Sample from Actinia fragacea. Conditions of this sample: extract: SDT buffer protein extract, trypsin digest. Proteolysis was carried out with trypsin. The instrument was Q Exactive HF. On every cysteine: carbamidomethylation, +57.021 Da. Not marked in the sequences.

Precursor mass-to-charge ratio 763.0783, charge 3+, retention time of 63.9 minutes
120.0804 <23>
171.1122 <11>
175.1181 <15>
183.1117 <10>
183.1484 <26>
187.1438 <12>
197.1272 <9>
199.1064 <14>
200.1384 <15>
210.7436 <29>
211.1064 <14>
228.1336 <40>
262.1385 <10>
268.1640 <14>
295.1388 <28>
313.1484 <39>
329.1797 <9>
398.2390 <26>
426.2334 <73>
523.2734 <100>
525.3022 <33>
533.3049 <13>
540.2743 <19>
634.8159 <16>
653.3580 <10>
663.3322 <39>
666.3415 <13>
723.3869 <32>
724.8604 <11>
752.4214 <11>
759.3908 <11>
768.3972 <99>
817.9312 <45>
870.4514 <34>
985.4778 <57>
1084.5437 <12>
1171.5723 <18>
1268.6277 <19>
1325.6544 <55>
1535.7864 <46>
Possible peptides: {"INPTNIVPIGPSVDFSLPHNR": "99%"}
Mods: none
Monoisotopic mass: 2286.2121 Da
Precursor mass error: +0.4 ppm
Backbone bonds with an ion: 14 of 20
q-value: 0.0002
Source protein: Uncharacterized protein LOC116295164 (LOC116295164, A0A6P8I1K6)
Protein positions: 277-297
Precursor neutral mass: 2286.213 Da
Residues whose order the peaks leave open: I1-N2, P3-T4, P8-I9, S16-L17, P18-N20
Fragment annotation:
523.27,y(4)
768.40,y(14)++
426.23,b(4)
985.48,y(8)
1325.65,y(12)
1535.79,y(14)
817.93,y(15)++
228.13,b(2)
313.15,int. NPT
663.33,y(12)++
870.45,y(7)
525.30,int. PTNIV
723.39,y(6)
295.14,int. NPT-H2O
398.24,a(4)
120.08,immonium F
1268.63,y(11)
540.27,b(5)
1171.57,y(10)
634.82,y(11)++
175.12,y(1)
200.14,a(2)
268.16,int. PIG
211.11,b(2)-NH3
199.11,int. PT
1084.54,y(9)
759.39,y(14)-H2O++
171.11,int. IG
752.42,b(7)
262.14,y(4)++
653.36,b(6)
329.18,int. TNI
197.13,int. VP